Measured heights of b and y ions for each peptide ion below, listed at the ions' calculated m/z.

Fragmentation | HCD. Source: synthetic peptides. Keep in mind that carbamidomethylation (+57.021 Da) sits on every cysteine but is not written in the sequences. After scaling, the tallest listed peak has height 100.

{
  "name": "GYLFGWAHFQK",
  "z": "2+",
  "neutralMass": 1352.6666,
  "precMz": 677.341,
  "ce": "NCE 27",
  "mzs": [147.113,221.092,275.171,334.176,408.711,422.240,437.222,481.245,510.756,538.266,540.259,559.299,567.298,604.288,630.336,648.830,724.345,795.382,816.415,873.437,932.441,1020.505,1079.510,1133.589,1207.568],
  "intensities": [10,52,8,67,2,18,8,5,48,4,2,25,56,1,31,5,3,5,22,100,8,93,11,23,12],
  "ann": ["y1","b2","y2","b3","y6²⁺","y3","y7²⁺","b4","y8²⁺","b5","b9²⁺","y4","y9²⁺","b10²⁺","y5","y10²⁺","b6","b7","y6","y7","b8","y8","b9","y9","b10"]
}

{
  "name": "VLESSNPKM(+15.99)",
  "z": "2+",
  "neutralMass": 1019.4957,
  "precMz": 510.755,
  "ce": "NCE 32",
  "mzs": [166.053,213.160,294.148,342.202,391.201,461.221,505.244,592.276,679.308,727.362,808.351,855.457,921.435],
  "intensities": [55,69,11,6,100,5,12,15,56,5,93,8,24],
  "ann": ["y1","b2","y2","b3","y3","y8²⁺","y4","y5","y6","b7","y7","b8","y8"]
}

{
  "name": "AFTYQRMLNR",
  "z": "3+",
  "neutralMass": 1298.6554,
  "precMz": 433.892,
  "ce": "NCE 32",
  "mzs": [175.119,219.113,289.162,409.227,490.758,533.286,541.282,563.279,614.816],
  "intensities": [38,12,2,9,24,10,100,2,18],
  "ann": ["y1","b2","y2","y6²⁺","y7²⁺","y4","y8²⁺","b9²⁺","y9²⁺"]
}

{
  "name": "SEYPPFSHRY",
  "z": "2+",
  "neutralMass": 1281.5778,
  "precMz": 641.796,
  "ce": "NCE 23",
  "mzs": [182.081,217.082,338.182,380.145,403.701,452.227,475.241,477.198,533.759,562.273,598.280,709.342,721.319,806.394,808.351,903.447,1066.510],
  "intensities": [1,13,1,8,2,100,1,3,27,4,1,1,1,17,1,31,4],
  "ann": ["y1","b2","y2","b3","y6²⁺","y7²⁺","y3","b4","y8²⁺","y4","y9²⁺","y5","b6","y6","b7","y7","y8"]
}